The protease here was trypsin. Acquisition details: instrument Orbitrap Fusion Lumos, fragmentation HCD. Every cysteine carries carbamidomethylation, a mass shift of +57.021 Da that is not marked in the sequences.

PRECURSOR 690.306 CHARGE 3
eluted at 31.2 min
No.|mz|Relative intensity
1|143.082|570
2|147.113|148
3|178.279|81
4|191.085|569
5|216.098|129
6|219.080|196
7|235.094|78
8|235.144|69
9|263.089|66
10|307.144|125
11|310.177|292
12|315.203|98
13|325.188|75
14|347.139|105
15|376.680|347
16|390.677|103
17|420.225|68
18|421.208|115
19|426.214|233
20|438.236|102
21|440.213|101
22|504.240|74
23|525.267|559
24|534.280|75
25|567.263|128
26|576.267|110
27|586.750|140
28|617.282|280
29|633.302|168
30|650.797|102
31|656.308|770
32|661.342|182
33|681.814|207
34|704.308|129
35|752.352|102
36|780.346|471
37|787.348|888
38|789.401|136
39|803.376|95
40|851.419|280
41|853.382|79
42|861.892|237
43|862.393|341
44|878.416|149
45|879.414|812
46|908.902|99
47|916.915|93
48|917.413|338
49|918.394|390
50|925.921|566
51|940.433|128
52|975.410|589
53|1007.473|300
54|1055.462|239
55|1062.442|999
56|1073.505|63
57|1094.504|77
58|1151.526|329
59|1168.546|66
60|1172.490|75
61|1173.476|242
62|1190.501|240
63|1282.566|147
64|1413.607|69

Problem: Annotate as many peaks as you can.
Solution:
147.113  y1
191.085  a2
216.098  int. QS
219.080  b2
235.094  int. MM-CO
263.089  int. MM
310.177  y2
347.139  b3
390.677  b6^2+
420.225  y3-H2O
421.208  y3-NH3
438.236  y3
440.213  b7^2+
504.240  b8^2+
525.267  y4
567.263  b10-H2O^2+
576.267  b10^2+
586.750  y10-H2O^2+
617.282  b5
656.308  y5
752.352  a6
780.346  b6
787.348  y6
851.419  a7
853.382  y14-NH3^2+
861.892  y14^2+
862.393  b7-NH3
879.414  b7
916.915  y15-H2O^2+
917.413  y15-NH3^2+
918.394  y7
925.921  y15^2+
975.410  y8
1007.473  b8
1062.442  y9
1094.504  b9
1151.526  b10
1172.490  y10-H2O
1173.476  y10-NH3
1190.501  y10
1282.566  b11
1413.607  b12

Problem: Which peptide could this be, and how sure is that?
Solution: SMQNRYVQSGMMMSQYK (99%)